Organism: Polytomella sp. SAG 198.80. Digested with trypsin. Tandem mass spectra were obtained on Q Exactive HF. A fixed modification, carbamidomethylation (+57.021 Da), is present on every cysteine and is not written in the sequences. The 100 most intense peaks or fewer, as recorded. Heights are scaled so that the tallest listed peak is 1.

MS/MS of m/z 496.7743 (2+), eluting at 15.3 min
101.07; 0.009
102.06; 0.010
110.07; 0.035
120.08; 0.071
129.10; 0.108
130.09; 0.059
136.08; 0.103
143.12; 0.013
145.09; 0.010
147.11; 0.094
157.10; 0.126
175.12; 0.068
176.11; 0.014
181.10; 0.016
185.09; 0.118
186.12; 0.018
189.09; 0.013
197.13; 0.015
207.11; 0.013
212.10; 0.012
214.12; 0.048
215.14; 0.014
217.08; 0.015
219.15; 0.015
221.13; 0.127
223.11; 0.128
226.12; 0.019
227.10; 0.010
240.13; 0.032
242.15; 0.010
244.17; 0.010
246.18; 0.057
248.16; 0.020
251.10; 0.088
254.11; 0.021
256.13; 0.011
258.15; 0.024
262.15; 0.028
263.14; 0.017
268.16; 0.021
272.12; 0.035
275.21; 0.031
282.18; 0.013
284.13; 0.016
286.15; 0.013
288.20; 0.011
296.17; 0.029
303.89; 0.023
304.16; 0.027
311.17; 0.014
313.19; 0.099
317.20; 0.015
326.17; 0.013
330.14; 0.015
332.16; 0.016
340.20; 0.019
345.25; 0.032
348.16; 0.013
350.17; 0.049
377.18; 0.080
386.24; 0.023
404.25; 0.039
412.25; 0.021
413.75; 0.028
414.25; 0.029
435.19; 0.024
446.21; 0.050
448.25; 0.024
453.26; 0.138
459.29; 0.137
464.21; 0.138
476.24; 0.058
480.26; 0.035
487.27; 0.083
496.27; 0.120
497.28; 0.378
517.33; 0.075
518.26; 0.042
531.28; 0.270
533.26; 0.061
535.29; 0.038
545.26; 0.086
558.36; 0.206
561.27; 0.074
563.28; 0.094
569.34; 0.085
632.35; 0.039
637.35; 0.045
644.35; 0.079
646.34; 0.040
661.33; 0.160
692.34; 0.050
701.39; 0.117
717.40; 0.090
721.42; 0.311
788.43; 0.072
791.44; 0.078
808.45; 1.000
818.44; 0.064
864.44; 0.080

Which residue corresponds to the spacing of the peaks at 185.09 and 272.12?
The step is 87.03; serine (S) has residue mass 87.03 and matches it.

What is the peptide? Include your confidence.
1. SPSYVNVVK (prob. 99%)

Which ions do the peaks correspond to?
129.10 y1-H2O; 130.09 y1-NH3; 136.08 Y immonium; 147.11 y1; 157.10 a2; 185.09 b2; 186.12 int VN-CO; 214.12 int VN; 223.11 int SY-CO; 246.18 y2; 251.10 int SY; 254.11 b3-H2O; 263.14 int YV; 272.12 b3; 313.19 int VNV; 330.14 int PSY-H2O; 345.25 y3; 348.16 int PSY; 350.17 int SYV; 377.18 int YVN; 412.25 int VNVV; 435.19 b4; 453.26 y8(2+); 459.29 y4; 464.21 int SYVN; 558.36 y5; 561.27 int PSYVN; 721.42 y6; 808.45 y7

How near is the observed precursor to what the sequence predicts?
Theoretical m/z 496.7742; mass error +0.2 ppm.

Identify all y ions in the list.
y1, y2, y3, y4, y5, y6, y7 and y8.

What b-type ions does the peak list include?
b2, b3 and b4.

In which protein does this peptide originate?
inorganic diphosphatase (PPAR00522_LOCUS8667, A0A7S0YIG5, Polytomella parva), residues 44 to 52.